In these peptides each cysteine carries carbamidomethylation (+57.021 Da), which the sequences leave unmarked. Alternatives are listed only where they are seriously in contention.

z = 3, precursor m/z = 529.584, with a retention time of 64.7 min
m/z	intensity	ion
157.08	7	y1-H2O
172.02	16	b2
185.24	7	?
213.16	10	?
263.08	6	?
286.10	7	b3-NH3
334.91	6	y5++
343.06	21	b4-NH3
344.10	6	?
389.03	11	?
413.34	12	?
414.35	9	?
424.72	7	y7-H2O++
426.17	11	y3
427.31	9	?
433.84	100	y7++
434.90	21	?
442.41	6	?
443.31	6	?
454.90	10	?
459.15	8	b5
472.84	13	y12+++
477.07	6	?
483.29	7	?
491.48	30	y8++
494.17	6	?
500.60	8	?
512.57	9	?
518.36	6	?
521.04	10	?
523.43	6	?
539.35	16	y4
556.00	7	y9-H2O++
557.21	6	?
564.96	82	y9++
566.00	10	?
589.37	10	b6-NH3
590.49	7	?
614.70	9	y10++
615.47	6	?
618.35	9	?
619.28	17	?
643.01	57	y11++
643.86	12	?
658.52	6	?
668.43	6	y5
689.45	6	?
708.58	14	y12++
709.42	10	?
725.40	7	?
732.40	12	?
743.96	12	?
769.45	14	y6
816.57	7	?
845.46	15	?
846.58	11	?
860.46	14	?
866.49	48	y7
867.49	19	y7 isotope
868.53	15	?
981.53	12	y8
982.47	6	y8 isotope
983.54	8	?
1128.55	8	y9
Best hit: GNMGVFDPTEIHNR
P(correct): 0.99
Modified residues: none
Calculated mass: 1585.7307 Da
Intensity explained: 60%
Cleavages seen: 10 of 13
Protein's organism: Homo sapiens
Cleavage: one end was not made by the enzyme

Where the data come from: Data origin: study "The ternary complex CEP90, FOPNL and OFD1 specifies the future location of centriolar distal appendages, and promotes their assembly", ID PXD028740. Sample organism: Homo sapiens. Sample details: strain: HEK293 Flp-In T-REx; material: centrosome-nucleus complexes; extract: streptavidin pull-down (BioID). Proteolysis was carried out with trypsin. The instrument was Orbitrap Fusion, and the fragmentation method was CID. Fragment m/z values are accurate only to about 0.5.